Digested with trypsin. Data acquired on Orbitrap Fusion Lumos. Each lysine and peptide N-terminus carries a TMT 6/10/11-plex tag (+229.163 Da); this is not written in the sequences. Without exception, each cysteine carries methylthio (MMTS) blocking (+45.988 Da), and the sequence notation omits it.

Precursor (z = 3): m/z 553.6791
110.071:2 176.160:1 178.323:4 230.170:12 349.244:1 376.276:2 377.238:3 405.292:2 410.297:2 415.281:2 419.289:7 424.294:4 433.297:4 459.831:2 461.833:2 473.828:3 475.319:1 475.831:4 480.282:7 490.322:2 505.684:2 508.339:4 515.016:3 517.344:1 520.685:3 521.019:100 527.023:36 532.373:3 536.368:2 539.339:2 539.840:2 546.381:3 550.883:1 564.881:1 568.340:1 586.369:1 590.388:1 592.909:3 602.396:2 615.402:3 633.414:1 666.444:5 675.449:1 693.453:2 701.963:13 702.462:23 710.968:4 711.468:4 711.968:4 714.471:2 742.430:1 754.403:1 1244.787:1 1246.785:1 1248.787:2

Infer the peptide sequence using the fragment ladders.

Precursor m/z = 553.6791, charge = 3+, neutral mass = 1658.015 Da.

y series, read from the C-terminus, beginning at water plus a proton (19.018):
y1 376.276: +357.258 = K(+229.16)
y2 433.297: +57.021 = G
y3 546.381: +113.084 = L/I
MH+ - last y ion: 1112.64 = an unresolved gap

b ions read from the N-terminal end; the starting point is a proton (1.007):
b1 377.238: +376.231 = F with the terminal +229.16
b2 490.322: +113.084 = L/I

b 490.322 plus y 546.381 differs from the neutral mass plus two protons by 623.33 = an unresolved gap

Together the steps give FL[623.33]LGK, with each open stretch written as its mass. Each L may be isoleucine.

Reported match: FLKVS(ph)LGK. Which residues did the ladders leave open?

Gap 623.33 -> K(tmt)VS(ph) (623.325)
Whole peptide: calculated 1658.014 Da, measured 1658.015.

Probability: 0.99
Annotated peaks: {"whole tag": 230.170, "a1": 349.244, "y1": 376.276, "b1": 377.238, "b3++": 424.294, "y2": 433.297, "b4++": 473.828, "b2": 490.322, "b5-H3PO4++": 508.339, "precursor-H3PO4+++": 521.019, "y6-H3PO4++": 536.368, "y3": 546.381, "b6-H3PO4++": 564.881, "y7-H3PO4++": 592.909, "y4-H3PO4": 615.402, "y5-H3PO4": 714.471}